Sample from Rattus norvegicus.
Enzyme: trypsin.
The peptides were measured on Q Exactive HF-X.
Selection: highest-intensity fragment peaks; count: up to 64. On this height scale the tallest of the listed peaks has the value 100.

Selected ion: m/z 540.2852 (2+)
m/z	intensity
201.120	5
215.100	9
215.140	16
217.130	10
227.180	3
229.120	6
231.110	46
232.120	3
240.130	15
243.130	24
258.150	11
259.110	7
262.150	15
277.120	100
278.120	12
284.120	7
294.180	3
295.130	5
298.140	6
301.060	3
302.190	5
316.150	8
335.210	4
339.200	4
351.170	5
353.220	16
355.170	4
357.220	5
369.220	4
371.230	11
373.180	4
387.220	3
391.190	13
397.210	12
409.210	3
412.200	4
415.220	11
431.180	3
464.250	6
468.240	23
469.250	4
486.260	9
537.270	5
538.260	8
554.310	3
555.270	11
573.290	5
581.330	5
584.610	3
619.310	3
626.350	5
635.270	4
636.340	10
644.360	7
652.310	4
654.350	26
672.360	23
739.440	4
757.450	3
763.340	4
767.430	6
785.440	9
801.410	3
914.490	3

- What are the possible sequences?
  EKLDSVIEF, firm

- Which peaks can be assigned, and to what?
  LD internal at 229.120 | b2 at 258.150 | y2-H2O at 277.120 | y2 at 295.130 | LDS-H2O internal at 298.140 | LDS internal at 316.150 | b3-H2O at 353.220 | b3 at 371.230 | LDSV internal at 415.220 | b4-H2O at 468.240 | b4 at 486.260 | b5 at 573.290 | a6 at 644.360 | b6-H2O at 654.350 | b6 at 672.360 | a7 at 757.450 | b7-H2O at 767.430 | b7 at 785.440 | b8 at 914.490

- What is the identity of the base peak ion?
  The ion y2-H2O gives the peak at m/z 277.120; it corresponds to the last 2 residues (EF), charge 1+ after loss of water.

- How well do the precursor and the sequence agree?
  The error is +1.1 ppm, given a calculated m/z of 540.2846.

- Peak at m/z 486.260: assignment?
  The signal at m/z 486.260 corresponds to b4, namely the first 4 residues (EKLD), charge 1+.

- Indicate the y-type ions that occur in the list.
  y2.